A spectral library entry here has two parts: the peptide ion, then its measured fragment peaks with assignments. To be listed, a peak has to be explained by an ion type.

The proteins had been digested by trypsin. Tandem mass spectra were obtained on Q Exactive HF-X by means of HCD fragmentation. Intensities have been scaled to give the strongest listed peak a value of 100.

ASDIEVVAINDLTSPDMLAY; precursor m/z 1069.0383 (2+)
```text
104.055|9% <immonium M>
136.077|10% <immonium Y>
182.083|17% <y1>
253.121|17% <y2>
274.107|19% <b3>
300.122|14% <int SPD>
328.190|11% <int EVV>
330.170|37% <int DLT>
342.206|11% <int IEV>
344.132|35% <int PDM>
358.167|9% <int DIE>
359.196|17% <a4>
387.196|25% <b4>
399.228|10% <int EVVA>
431.163|14% <int SPDM>
445.197|12% <int SDIE>
457.219|26% <int PDML>
488.241|9% <a5>
516.237|38% <b5>
528.256|40% <int PDMLA>
615.303|100% <b6>
696.363|13% <b7-H2O>
709.329|56% <y6>
714.377|65% <b7>
785.412|57% <b8>
796.351|24% <y7>
898.491|22% <b9>
1127.557|11% <b11>
```
Match probability: 99%

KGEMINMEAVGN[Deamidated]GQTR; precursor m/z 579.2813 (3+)
```text
102.057|13% <immonium E>
104.054|13% <immonium M>
175.121|4% <y1>
276.170|3% <y2>
375.137|3% <int NME>
446.211|3% <b4>
461.253|26% <y4>
467.217|4% <b8^2>
559.301|7% <b5>
576.280|18% <y5>
615.289|4% <y6-H2O>
616.277|4% <y6-NH3>
633.303|100% <y6>
656.314|4% <b6-NH3>
673.342|18% <b6>
732.374|17% <y7>
803.413|15% <y8>
804.389|19% <b7>
932.453|3% <y9>
933.429|19% <b8>
1004.466|31% <b9>
```
Match probability: 99%

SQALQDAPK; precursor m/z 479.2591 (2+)
```text
101.073|8% <immonium Q>
129.104|59% <y1-H2O>
130.088|14% <y1-NH3>
147.115|27% <y1>
199.074|14% <b2-NH3>
216.101|71% <b2>
226.157|6% <y2-H2O>
244.169|38% <y2>
287.139|24% <b3>
315.206|17% <y3>
357.180|6% <int LQD>
426.737|11% <y8-H2O^2>
428.218|9% <int ALQD>
430.234|16% <y4>
541.268|7% <y5-NH3>
558.295|20% <y5>
671.384|27% <y6>
742.419|100% <y7>
853.448|12% <y8-NH3>
```
Match probability: 99%

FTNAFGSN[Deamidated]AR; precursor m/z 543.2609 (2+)
```text
120.083|85% <immonium F>
158.095|11% <y1-NH3>
175.121|15% <y1>
186.091|12% <int NA>
216.101|8% <int TN>
221.132|43% <a2>
231.116|11% <b2-H2O>
246.159|100% <y2>
249.127|19% <b2>
287.138|8% <int TNA>
333.157|4% <int NAF>
345.159|13% <b3-H2O>
361.188|8% <y3>
363.171|12% <b3>
406.215|6% <a4>
434.209|9% <b4>
448.219|8% <y4>
505.243|44% <y5>
652.314|46% <y6>
723.352|24% <y7>
820.367|5% <y8-NH3>
837.396|45% <y8>
921.422|3% <y9-NH3>
938.445|10% <y9>
```
Match probability: 99%

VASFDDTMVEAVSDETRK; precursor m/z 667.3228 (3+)
```text
102.057|26% <immonium E>
120.082|68% <immonium F>
129.104|67% <y1-H2O>
130.088|17% <y1-NH3>
143.120|100% <a2>
147.115|44% <y1>
171.115|92% <b2>
258.148|24% <b3>
300.161|13% <int VEA>
648.343|13% <y5>
683.347|22% <y12^2>
735.378|64% <y6>
740.864|22% <y13^2>
798.373|43% <y14^2>
834.442|33% <y7>
871.910|26% <y15^2>
905.478|42% <y8>
915.425|53% <y16^2>
950.943|29% <y17^2>
1034.521|66% <y9>
1133.584|36% <y10>
1264.643|16% <y11>
```
Match probability: 99%